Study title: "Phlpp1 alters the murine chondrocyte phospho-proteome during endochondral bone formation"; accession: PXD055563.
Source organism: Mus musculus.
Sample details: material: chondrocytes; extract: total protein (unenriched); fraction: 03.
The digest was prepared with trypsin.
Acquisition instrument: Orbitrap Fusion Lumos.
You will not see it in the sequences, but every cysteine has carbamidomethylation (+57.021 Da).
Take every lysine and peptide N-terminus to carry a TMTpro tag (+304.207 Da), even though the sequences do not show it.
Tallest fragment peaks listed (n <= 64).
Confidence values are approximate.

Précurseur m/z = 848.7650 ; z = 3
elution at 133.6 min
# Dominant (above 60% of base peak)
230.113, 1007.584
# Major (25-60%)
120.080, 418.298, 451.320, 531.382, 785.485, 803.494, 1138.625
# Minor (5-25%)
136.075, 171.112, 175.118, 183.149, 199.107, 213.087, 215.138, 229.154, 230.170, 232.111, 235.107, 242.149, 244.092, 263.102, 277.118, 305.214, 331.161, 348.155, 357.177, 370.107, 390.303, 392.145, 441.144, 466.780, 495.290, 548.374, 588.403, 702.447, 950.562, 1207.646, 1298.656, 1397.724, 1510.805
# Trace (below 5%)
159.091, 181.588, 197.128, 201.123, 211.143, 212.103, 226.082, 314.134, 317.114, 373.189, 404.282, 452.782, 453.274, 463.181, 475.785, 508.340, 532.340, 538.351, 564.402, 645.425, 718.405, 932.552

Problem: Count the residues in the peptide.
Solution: 20 residues long.

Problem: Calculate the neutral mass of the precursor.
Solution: 2543.273 Da [(m/z − 1.00728) × 3].

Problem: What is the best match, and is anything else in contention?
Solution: ILGNTFGMCVLQDFEALTPN 99%

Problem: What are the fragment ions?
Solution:
mz,ion
230.11,y2
331.16,y3
418.30,b1
531.38,b2
588.40,b3
702.45,b4
803.49,b5
950.56,b6
1007.58,b7
1138.63,b8
1298.66,b9
1397.72,b10
1510.81,b11
212.10,y2-H2O
213.09,y2-NH3
314.13,y3-NH3
785.49,b5-H2O
932.55,b6-H2O
390.30,a1
171.11,internal LG
197.13,internal LT-H2O
199.11,internal TP
215.14,internal LT
235.11,internal DF-CO
242.15,internal LQ
244.09,internal QD
263.10,internal DF
277.12,internal FE
348.16,internal FEA
357.18,internal LQD
373.19,internal CVL
392.15,internal DFE
463.18,internal DFEA
120.08,imm. F
305.21,whole tag